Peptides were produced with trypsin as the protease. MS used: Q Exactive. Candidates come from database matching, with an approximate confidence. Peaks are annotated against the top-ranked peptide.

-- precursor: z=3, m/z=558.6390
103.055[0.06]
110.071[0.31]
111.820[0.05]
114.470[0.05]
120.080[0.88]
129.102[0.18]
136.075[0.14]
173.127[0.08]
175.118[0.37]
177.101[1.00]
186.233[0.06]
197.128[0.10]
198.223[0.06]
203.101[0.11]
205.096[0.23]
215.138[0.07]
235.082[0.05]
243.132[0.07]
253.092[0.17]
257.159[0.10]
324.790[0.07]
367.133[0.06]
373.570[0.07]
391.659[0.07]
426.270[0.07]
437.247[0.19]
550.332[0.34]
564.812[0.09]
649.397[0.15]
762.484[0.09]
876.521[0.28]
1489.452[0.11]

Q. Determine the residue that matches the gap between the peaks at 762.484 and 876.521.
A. The residue matching the gap of 114.037 is asparagine (N), residue mass 114.043.

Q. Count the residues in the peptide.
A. Its length is 14 residues.

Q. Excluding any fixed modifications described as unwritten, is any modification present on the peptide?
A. None.

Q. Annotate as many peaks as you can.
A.
* 175.118 = y1 +R
* 437.247 = y3 +YV
* 550.332 = y4 +L
* 649.397 = y5 +V
* 762.484 = y6 +L
* 876.521 = y7 +N
* 564.812 = y9++ +DH
* 205.096 = b2 +GF
* 257.159 = y2-NH3
* 177.101 = a2
* 215.138 = internal EL-CO
* 243.132 = internal EL
* 253.092 = internal DH
* 367.133 = internal DHN
* 110.071 = imm. H
* 120.080 = imm. F
* 136.075 = imm. Y

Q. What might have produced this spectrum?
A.
  GFELVDHNLVLYVR (very high)

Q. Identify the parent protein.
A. Ferric uptake regulation protein (fur, Q03456), residues 118 to 131.

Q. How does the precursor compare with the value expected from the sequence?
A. Error +0.9 ppm vs. calculated m/z 558.6385.

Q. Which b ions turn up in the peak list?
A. b2.